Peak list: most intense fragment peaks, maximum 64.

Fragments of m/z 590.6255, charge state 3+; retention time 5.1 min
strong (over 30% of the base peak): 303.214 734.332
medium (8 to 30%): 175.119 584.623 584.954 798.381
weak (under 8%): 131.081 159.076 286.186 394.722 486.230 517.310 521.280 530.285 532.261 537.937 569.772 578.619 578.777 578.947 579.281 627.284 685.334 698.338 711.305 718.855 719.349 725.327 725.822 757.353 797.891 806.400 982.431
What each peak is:
* 734.332 = b14++
* 303.214 = y2
* 584.954 = parent-NH3+++
* 175.119 = y1
* 798.381 = b15++
* 584.623 = parent-H2O+++
* 725.822 = b14-NH3++
* 711.305 = b8
* 627.284 = b12++
* 530.285 = y8++
* 725.327 = b14-H2O++
* 131.081 = a2
* 982.431 = b10
* 159.076 = b2
* 579.281 = y9-NH3++
* 394.722 = y6++
* 797.891 = y14-NH3++
* 806.400 = y14++
* 486.230 = int(DRDV)
* 521.280 = y8-H2O++
* 537.937 = y14+++
* 569.772 = b11++
* 517.310 = y4
* 718.855 = y12-NH3++
* 286.186 = y2-NH3
Top hit: SASAAAHDRDRDVDKR (confidence 90%)
PTMs: none
Molecular formula: C69H116N28O27
Monoisotopic mass: 1768.8565 Da
Error: -1.0 ppm
Share of listed intensity explained: 96%
Bond coverage: 7 of 15
Protein match: Autism susceptibility gene 2 protein (AUTS2, Q8WXX7)
Protein's organism: Homo sapiens
Neutral mass: 1768.855 Da

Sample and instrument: This one is from Homo sapiens. Sample conditions: strain: U2OS; treatment: untreated; time: 0 h; extract: His10-SUMO-2 conjugate purification (denaturing). Enzyme used for proteolysis: trypsin. The peptide ions were fragmented by HCD.